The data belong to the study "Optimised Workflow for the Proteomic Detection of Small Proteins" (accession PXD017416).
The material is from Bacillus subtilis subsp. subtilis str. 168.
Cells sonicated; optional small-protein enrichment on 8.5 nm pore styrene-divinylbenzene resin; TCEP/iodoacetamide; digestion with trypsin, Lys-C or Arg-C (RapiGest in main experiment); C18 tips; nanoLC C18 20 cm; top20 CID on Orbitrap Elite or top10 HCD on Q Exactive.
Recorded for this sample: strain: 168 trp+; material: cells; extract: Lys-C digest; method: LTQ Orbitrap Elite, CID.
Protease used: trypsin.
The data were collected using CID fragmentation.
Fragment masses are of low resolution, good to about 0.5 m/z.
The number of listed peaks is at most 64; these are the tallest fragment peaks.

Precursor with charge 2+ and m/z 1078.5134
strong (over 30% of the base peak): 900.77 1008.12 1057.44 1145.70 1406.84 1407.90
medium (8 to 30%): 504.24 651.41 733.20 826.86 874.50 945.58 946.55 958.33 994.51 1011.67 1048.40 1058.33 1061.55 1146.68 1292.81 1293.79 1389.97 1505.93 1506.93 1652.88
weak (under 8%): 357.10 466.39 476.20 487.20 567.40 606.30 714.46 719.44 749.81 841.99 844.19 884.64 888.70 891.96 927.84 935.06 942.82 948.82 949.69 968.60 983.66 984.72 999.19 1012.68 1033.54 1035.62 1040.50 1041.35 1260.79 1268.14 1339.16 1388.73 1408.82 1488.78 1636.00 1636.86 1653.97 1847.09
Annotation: 466.39 [y3], 567.40 [y4], 714.46 [y5], 874.50 [y6], 945.58 [y7], 1145.70 [y9], 1292.81 [y10], 1406.84 [y11], 1505.93 [y12], 1652.88 [y13], 826.86 [y13²⁺], 900.77 [y14²⁺], 958.33 [y15²⁺], 504.24 [b4], 651.41 [b5], 1011.67 [b8], 1847.09 [b15], 1388.73 [y11-H2O], 1488.78 [y12-NH3], 1636.00 [y13-NH3], 994.51 [b8-NH3], 983.66 [a8], 1012.68 [b8 iso1], 1146.68 [y9 iso1], 1293.79 [y10 iso1], 1407.90 [y11 iso1], 1506.93 [y12 iso1], 1636.86 [y13-NH3 iso1], 1653.97 [y13 iso1]
Likeliest peptide: (carb)-VVDFFVNFAEAC(cam)FTRYK (85%); other (15%)
Chemical formula: C101H142N24O27S | Calculated monoisotopic mass: 2155.0197 Da | Mass error: -3.5 ppm | Matched intensity: 54% | Bonds covered: 13 of 16 | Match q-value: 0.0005 | Species: Bacillus subtilis | Neutral mass: 2155.012 Da | Order not fixed by the main ion series: V1-V2, A9-E10, Y16-K17